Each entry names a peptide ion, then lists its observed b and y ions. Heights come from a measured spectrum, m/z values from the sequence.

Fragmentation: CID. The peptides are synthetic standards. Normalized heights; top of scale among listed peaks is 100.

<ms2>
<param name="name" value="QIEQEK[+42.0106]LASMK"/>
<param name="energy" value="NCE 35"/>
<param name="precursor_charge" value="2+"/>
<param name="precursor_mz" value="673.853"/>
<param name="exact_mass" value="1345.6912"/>
<mass_to_charge>242.150 278.153 365.185 371.193 424.731 436.222 488.760 499.251 535.280 549.307 553.282 600.800 609.824 628.294 719.412 798.399 848.455 911.483 976.513 982.520 1069.552 1105.556 1200.593 1218.640</mass_to_charge>
<int>9 16 100 7 2 65 24 4 11 51 25 5 5 13 43 7 46 9 28 24 8 57 8 3</int>
<assignment>"b2" "y2" "y3" "b3" "y7^2" "y4" "y8^2" "b4" "b9^2" "y5" "y9^2" "b10^2" "y10^2" "b5" "y6" "b6" "y7" "b7" "y8" "b8" "b9" "y9" "b10" "y10"</assignment>
</ms2>

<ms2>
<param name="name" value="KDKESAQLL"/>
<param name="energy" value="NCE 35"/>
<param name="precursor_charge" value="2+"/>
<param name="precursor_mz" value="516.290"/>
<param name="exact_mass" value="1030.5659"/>
<mass_to_charge>244.129 245.186 294.653 330.172 372.224 373.245 394.201 394.729 444.282 450.743 452.243 501.267 531.314 588.299 659.336 660.356 787.394 788.451 900.479 903.478</mass_to_charge>
<int>12 28 1 9 17 7 12 25 5 100 6 25 2 8 15 8 57 31 9 34</int>
<assignment>"b2" "y2" "b5^2" "b6^2" "b3" "y3" "b7^2" "y7^2" "y4" "b8^2" "y8^2" "b4" "y5" "b5" "b6" "y6" "b7" "y7" "b8" "y8"</assignment>
</ms2>

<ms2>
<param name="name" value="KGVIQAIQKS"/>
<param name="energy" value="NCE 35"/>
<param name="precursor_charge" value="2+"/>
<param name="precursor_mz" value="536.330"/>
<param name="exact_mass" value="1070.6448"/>
<mass_to_charge>234.145 285.192 299.190 355.732 362.203 394.237 398.276 419.761 472.282 475.287 483.808 526.335 546.325 597.372 674.383 710.456 787.467 838.515 886.536 943.557 966.609</mass_to_charge>
<int>12 3 1 2 5 1 14 2 2 8 6 12 6 13 9 59 8 100 4 26 1</int>
<assignment>"y2" "b3" "b6^2" "b7^2" "y3" "y7^2" "b4" "b8^2" "y9^2" "y4" "b9^2" "b5" "y5" "b6" "y6" "b7" "y7" "b8" "y8" "y9" "b9"</assignment>
</ms2>

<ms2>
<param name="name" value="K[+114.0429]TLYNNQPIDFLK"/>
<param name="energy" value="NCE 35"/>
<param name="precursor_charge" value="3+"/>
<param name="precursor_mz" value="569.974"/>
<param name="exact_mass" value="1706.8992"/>
<mass_to_charge>344.193 366.718 367.695 407.265 424.717 430.747 457.277 487.769 488.746 522.292 537.272 544.790 593.814 620.340 626.322 635.376 651.328 682.864 732.429 733.388 734.383 781.404 848.426 860.488 976.485</mass_to_charge>
<int>2 21 7 4 16 2 6 4 68 5 2 5 1 5 1 5 2 1 100 36 11 2 3 3 6</int>
<assignment>"b2" "y6^2" "b5^2" "y3" "b6^2" "y7^2" "b3" "y8^2" "b7^2" "y4" "b8^2" "y9^2" "b9^2" "b4" "y10^2" "y5" "b10^2" "y11^2" "y6" "y12^2" "b5" "b12^2" "b6" "y7" "b7"</assignment>
</ms2>

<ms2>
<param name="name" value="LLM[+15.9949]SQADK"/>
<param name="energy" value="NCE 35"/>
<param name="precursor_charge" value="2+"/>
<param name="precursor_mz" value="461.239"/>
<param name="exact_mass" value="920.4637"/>
<mass_to_charge>147.113 227.175 262.140 333.177 348.155 374.211 404.697 548.267 589.301 660.339 695.303 775.365 808.387</mass_to_charge>
<int>11 34 7 14 34 14 23 32 5 7 100 18 11</int>
<assignment>"y1" "b2" "y2" "y3" "y6^2" "b3" "y7^2" "y5" "b5" "b6" "y6" "b7" "y7"</assignment>
</ms2>

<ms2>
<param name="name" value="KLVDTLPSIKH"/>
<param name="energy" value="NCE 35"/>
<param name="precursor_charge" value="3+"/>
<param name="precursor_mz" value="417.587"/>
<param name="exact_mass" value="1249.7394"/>
<mass_to_charge>156.077 242.186 279.168 284.172 291.174 335.710 341.255 347.716 397.256 398.240 455.753 456.282 484.288 505.287 557.329 561.830 581.341 670.413 967.582</mass_to_charge>
<int>12 2 5 1 100 2 1 1 4 16 2 9 11 10 44 20 75 30 2</int>
<assignment>"y1" "b2" "b5^2" "y2" "y5^2" "b6^2" "b3" "y6^2" "y3" "y7^2" "y8^2" "b4" "y4" "y9^2" "b5" "y10^2" "y5" "b6" "b9"</assignment>
</ms2>

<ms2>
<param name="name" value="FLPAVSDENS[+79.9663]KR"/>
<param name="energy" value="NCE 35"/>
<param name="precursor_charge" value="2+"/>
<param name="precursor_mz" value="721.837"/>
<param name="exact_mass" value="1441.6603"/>
<mass_to_charge>261.160 303.214 429.250 470.212 528.318 543.235 584.255 591.761 615.350 648.303 713.298 730.377 828.325 915.357 1014.425 1085.462 1182.515</mass_to_charge>
<int>2 2 2 12 9 74 3 100 6 1 18 2 2 8 2 3 6</int>
<assignment>"b2" "y2" "b4" "y3" "b5" "y9^2" "y4" "y10^2" "b6" "y11^2" "y5" "b7" "y6" "y7" "y8" "y9" "y10"</assignment>
</ms2>

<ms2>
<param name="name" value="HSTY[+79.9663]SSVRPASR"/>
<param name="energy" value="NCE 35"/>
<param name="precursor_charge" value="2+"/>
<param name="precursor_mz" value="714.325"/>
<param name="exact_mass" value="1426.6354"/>
<mass_to_charge>225.098 333.188 343.209 372.123 386.725 430.241 499.708 569.176 583.753 586.342 602.280 627.269 645.796 656.208 685.410 743.240 772.442 842.308 859.474 998.409 1102.504 1166.499 1203.552 1253.531 1290.584</mass_to_charge>
<int>8 3 3 1 5 59 2 3 5 22 34 17 39 100 15 5 14 9 16 61 6 2 19 5 13</int>
<assignment>"b2" "y3" "y6^2" "b6^2" "y7^2" "y4" "b8^2" "b4" "b10^2" "y5" "y10^2" "b11^2" "y11^2" "b5" "y6" "b6" "y7" "b7" "y8" "b8" "y9" "b10" "y10" "b11" "y11"</assignment>
</ms2>

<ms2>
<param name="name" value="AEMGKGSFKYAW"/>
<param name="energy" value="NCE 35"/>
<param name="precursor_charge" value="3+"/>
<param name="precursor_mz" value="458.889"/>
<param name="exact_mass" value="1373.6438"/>
<mass_to_charge>201.087 205.097 332.127 401.200 429.711 522.269 567.293 585.784 587.789 652.311</mass_to_charge>
<int>17 6 1 1 2 16 2 12 100 6</int>
<assignment>"b2" "y1" "b3" "y6^2" "y7^2" "y9^2" "y4" "b11^2" "y10^2" "y11^2"</assignment>
</ms2>

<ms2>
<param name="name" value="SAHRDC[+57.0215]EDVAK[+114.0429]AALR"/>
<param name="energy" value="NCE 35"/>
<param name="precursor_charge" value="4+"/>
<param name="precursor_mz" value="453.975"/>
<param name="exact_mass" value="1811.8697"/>
<mass_to_charge>159.076 175.119 215.642 226.622 243.103 284.135 286.117 288.203 296.135 319.854 324.459 336.711 357.482 359.240 362.868 364.151 372.230 381.161 416.212 421.764 428.672 430.277 454.554 461.874 479.277 485.553 486.185 506.588 509.232 535.720 543.799 546.927 552.274 567.263 571.238 575.953 623.814 672.415 681.328 692.307 727.826 743.452 971.364</mass_to_charge>
<int>2 6 1 1 3 3 1 15 1 2 2 33 3 53 1 1 12 3 14 34 13 100 1 19 5 13 91 4 8 73 5 7 32 36 72 3 9 6 2 5 1 1 1</int>
<assignment>"b2" "y1" "y4^2" "b4^2" "b6^3" "b5^2" "b7^3" "y2" "b3" "y8^3" "b8^3" "y5^2" "b9^3" "y3" "y9^3" "b6^2" "y6^2" "b10^3" "y10^3" "y7^2" "b7^2" "y4" "y11^3" "b11^3" "y8^2" "b12^3" "b8^2" "y12^3" "b13^3" "b9^2" "y9^2" "b14^3" "y13^3" "b5" "b10^2" "y14^3" "y10^2" "y5" "y11^2" "b11^2" "b12^2" "y6" "b8"</assignment>
</ms2>

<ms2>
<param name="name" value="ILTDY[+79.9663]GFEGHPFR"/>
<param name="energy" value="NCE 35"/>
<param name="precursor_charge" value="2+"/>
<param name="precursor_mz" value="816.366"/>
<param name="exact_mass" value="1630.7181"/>
<mass_to_charge>322.187 328.223 419.240 443.250 556.299 595.245 613.320 652.758 686.280 703.282 729.310 742.363 743.301 759.824 889.432 890.370 946.453 1019.412 1076.434 1189.483 1213.493 1304.510 1405.557 1457.614</mass_to_charge>
<int>2 2 54 3 10 15 36 15 5 100 2 18 7 21 8 4 27 7 3 17 44 11 17 7</int>
<assignment>"y2" "b3" "y3" "b4" "y4" "y9^2" "y5" "y10^2" "b5" "y11^2" "b12^2" "y6" "b6" "y12^2" "y7" "b7" "y8" "b8" "b9" "y9" "b10" "y10" "y11" "b12"</assignment>
</ms2>

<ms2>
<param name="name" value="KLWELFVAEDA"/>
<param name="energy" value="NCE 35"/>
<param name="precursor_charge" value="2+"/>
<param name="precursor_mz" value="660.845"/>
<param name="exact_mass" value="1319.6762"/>
<mass_to_charge>205.082 242.186 334.124 405.162 409.234 428.266 458.768 494.287 504.230 557.308 558.808 616.322 651.298 670.392 764.383 817.461 893.425 916.529 987.566 1079.504 1116.609 1231.636</mass_to_charge>
<int>10 2 7 30 1 7 3 6 26 15 16 67 54 32 11 53 6 100 39 5 51 1</int>
<assignment>"y2" "b2" "y3" "y4" "b6^2" "b3" "b7^2" "b8^2" "y5" "b4" "b9^2" "b10^2" "y6" "b5" "y7" "b6" "y8" "b7" "b8" "y9" "b9" "b10"</assignment>
</ms2>

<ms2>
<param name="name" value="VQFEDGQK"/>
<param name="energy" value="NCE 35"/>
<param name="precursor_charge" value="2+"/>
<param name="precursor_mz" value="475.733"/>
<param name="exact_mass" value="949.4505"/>
<mass_to_charge>228.134 332.193 375.203 426.198 447.220 504.245 576.262 619.272 723.331 804.352 851.389</mass_to_charge>
<int>32 4 4 9 3 1 10 2 100 1 2</int>
<assignment>"b2" "y3" "b3" "y7^2" "y4" "b4" "y5" "b5" "y6" "b7" "y7"</assignment>
</ms2>

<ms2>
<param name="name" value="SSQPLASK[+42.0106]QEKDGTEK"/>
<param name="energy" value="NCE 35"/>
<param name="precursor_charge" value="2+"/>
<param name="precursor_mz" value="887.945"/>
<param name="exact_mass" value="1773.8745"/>
<mass_to_charge>276.155 377.203 400.183 434.225 485.254 513.267 549.251 584.304 596.296 631.815 671.336 677.346 688.357 699.847 736.883 800.912 806.389 814.892 841.441 844.429 934.448 969.500 1098.543 1104.553 1191.585 1226.638 1262.622 1341.664 1375.706 1398.686 1472.759 1499.734 1628.776</mass_to_charge>
<int>1 1 1 14 2 2 9 4 1 7 4 10 2 1 100 4 9 2 3 4 6 2 5 9 34 3 18 20 3 1 22 2 3</int>
<assignment>"y2" "y3" "b4" "y4" "b9^2" "b5" "y5" "b6" "y10^2" "y11^2" "b7" "y6" "y12^2" "b13^2" "y13^2" "y14^2" "y7" "b15^2" "b8" "y15^2" "y8" "b9" "b10" "y9" "y10" "b11" "y11" "b12" "y12" "b13" "y13" "b14" "b15"</assignment>
</ms2>